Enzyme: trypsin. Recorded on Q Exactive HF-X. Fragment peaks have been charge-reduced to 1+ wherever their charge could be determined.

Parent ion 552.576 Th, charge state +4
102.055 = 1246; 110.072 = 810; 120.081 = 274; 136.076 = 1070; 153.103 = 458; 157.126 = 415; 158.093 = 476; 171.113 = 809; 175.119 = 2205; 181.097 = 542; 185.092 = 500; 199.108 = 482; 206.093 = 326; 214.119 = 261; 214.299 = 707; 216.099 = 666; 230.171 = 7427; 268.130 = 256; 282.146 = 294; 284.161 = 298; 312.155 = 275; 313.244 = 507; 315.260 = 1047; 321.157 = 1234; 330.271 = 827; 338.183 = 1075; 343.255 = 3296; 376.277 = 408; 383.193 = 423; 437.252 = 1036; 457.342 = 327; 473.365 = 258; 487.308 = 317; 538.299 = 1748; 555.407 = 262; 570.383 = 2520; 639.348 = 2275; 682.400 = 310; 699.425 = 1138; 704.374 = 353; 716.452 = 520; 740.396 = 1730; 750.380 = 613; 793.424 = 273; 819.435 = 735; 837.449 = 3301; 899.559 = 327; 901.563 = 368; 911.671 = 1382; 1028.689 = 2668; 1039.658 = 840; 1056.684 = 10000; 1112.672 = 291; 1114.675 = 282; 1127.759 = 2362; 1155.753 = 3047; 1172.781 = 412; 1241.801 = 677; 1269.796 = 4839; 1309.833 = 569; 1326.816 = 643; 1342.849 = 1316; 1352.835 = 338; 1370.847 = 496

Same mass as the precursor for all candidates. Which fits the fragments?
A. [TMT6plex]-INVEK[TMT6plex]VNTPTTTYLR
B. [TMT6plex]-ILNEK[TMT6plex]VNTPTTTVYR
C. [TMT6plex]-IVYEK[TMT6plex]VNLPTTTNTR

B ([TMT6plex]-ILNEK[TMT6plex]VNTPTTTVYR).

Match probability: 0.99
Peak labels: 175.119 (y1 +R), 338.183 (y2 +Y), 437.252 (y3 +V), 538.299 (y4 +T), 639.348 (y5 +T), 740.396 (y6 +T), 837.449 (y7 +P), 343.255 (b1 +[TMT6plex]-I), 570.383 (b3 +LN), 699.425 (b4 +E), 1056.684 (b5 +K[TMT6plex]), 1155.753 (b6 +V), 1269.796 (b7 +N), 1370.847 (b8 +T), 158.093 (y1-NH3), 321.157 (y2-NH3), 819.435 (y7-H2O), 682.400 (b4-NH3), 1039.658 (b5-NH3), 1352.835 (b8-H2O), 315.260 (a1), 1028.689 (a5), 1127.759 (a6), 1241.801 (a7), 1342.849 (a8), 171.113 (internal TP-CO), 181.097 (internal TP-H2O), 199.108 (internal TP), 214.119 (internal VN), 216.099 (internal NT), 487.308 (internal EK[TMT6plex]), 102.055 (immonium E), 136.076 (immonium Y), 230.171 (cleaved tag)